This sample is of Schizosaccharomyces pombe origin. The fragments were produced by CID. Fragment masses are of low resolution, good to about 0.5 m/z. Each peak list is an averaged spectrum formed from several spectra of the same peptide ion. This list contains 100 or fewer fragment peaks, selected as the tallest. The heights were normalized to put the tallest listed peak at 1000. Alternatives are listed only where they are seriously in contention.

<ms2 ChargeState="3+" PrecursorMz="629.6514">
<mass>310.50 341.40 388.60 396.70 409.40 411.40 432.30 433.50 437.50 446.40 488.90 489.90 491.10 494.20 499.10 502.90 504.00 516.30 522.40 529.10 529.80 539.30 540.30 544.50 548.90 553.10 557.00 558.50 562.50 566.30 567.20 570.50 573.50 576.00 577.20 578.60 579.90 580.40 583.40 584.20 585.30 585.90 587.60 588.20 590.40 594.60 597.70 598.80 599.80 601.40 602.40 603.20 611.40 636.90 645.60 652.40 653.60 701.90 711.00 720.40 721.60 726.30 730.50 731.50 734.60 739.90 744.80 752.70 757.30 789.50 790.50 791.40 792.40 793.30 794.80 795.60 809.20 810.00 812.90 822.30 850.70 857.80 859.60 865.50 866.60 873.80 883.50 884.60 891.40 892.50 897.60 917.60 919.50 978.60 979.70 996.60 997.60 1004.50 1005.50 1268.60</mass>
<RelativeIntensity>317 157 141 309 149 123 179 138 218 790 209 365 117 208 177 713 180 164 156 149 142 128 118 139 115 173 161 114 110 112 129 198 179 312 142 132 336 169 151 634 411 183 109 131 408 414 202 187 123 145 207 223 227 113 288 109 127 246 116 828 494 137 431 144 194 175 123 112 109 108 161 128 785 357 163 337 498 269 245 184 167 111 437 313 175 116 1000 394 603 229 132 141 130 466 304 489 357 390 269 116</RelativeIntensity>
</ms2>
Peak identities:
522.40: y4
720.40: y6
883.50: y7
996.60: y8
499.10: y8^2
792.40: b7
396.70: b7^2
891.40: b8
446.40: b8^2
1004.50: b9
502.90: b9^2
584.20: b10^2
1268.60: b11
739.90: b13^2
601.40: y5-18
602.40: y5-17
721.60: y6+i
793.30: b7+i
884.60: y7+i
892.50: b8+i
997.60: y8+i
1005.50: b9+i
Proposed peptide: DHPEANQVLYTPIYAR (prob. 90%)
Modifications: none; Chemical formula: C85H127N23O26; Theoretical neutral mass: 1885.9323 Da; Matched intensity: 39%; From protein: RNA polymerase II-associated protein 1 homolog (SPAC664.03, Q9US06); Protein positions: 309-324; Taxon: Schizosaccharomyces pombe; Residues whose order the peaks leave open: D1-Q7, Y14-R16